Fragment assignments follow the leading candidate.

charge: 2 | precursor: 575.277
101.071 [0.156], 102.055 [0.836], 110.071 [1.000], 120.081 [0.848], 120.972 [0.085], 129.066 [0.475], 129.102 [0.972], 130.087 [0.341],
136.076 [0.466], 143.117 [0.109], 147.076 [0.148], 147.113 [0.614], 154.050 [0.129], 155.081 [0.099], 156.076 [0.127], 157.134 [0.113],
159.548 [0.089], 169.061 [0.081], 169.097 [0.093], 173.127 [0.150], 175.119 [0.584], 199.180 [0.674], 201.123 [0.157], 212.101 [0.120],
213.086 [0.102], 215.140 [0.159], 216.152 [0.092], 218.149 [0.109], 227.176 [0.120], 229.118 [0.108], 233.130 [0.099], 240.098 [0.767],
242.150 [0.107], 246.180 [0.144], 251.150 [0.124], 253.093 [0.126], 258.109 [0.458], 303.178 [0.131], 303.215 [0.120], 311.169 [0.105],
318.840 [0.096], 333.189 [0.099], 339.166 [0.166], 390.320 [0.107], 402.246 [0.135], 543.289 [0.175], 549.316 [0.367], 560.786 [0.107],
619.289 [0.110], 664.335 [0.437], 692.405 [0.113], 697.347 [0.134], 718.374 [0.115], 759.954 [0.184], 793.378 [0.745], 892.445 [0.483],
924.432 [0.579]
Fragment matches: 175.119 y1 +R, 303.178 y2 +Q, 402.246 y3 +V, 549.316 y4 +F, 664.335 y5 +D, 793.378 y6 +E, 892.445 y7 +V, 258.109 b2 +EQ, 240.098 b2-18, 339.166 b3-18, 102.055 a1, 101.071 immonium Q, 120.081 immonium F
ID: EQVEDFVQR
P(correct): 0.90
Share of listed intensity explained: 39% | Bond coverage: 7 of 8 | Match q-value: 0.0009 | Source protein: Chromodomain-helicase-DNA-binding protein 1-like (Chd1l, Q9CXF7) | Location: 222-230 | Species: Mus musculus | Neutral mass: 1148.539 Da | Stretches of unproven order: E1-Q2

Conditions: Origin (species): Mus musculus. Sample details: strain: E14 embryonic stem cells; material: nuclear extract; genotype: endogenous N-terminal FLAG-HA-tagged Kat6b; treatment: FLAG affinity purification, bait KAT6B; extract: anti-FLAG pull-down eluate, in-gel trypsin digest. Digested with trypsin. Fragmentation: HCD; instrument: Orbitrap Fusion Lumos.